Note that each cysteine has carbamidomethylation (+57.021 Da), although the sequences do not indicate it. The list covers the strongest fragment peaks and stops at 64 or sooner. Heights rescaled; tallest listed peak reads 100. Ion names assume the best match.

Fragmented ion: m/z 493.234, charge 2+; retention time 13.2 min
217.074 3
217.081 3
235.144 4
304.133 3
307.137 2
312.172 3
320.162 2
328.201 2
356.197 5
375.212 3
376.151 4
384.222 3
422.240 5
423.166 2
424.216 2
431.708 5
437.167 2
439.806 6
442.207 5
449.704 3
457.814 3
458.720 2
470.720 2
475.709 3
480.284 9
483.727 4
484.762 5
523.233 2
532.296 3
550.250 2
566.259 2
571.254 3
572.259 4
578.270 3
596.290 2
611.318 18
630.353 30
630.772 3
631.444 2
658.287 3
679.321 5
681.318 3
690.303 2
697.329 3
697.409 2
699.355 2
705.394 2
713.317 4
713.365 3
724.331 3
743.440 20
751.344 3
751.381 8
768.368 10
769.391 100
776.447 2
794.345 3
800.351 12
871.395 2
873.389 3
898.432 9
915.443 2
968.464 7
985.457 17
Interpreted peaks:
* 480.284 = y4
* 611.318 = y5
* 769.391 = y7
* 898.432 = y8
* 217.081 = b2
* 751.381 = y7-H2O
* 658.287 = b7-H2O
* 985.457 = p
First choice: SEGTMGLYK [good]
Formula: C42H68N10O15S; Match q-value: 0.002; Neutral mass: 984.453 Da

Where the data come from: Sample origin: Nicotiana benthamiana. Sample details: material: leaf; treatment: TurboID-EYFP-p14 (bait); extract: streptavidin enrichment of biotinylated proteins; dose: 200 µM biotin; time: 40 h post-infiltration plus 6 h biotin; method: timsTOF Pro 2, DDA. The proteins were cleaved with trypsin.